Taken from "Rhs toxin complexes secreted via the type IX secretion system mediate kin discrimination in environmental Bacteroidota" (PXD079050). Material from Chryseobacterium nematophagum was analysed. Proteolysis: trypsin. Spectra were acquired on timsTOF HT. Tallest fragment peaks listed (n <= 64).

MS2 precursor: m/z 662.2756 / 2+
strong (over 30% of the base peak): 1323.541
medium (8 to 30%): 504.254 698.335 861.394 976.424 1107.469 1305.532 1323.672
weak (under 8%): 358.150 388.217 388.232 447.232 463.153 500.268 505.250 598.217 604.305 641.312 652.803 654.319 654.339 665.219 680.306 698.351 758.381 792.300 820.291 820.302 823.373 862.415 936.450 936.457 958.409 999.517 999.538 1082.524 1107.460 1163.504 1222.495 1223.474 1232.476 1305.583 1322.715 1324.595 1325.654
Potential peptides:
- TDMDYGHGGASGR - confident
Calculated monoisotopic mass: 1322.5310 Da
Bonds covered: 8 of 12
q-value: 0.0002
Measured neutral mass: 1322.537 Da
Order not fixed by the main ion series: G9-R13
Marked peaks:
ion	m/z
YGH internal	358.15
y5+	447.23
b4+	463.15
y6+	504.25
y7+	641.31
b6-H2O+	665.22
y8+	698.34
a7+	792.30
b7+	820.29
y9+	861.39
y10-H2O+	958.41
y10+	976.42
y11+	1107.46
y12+	1222.50
precursor+	1323.54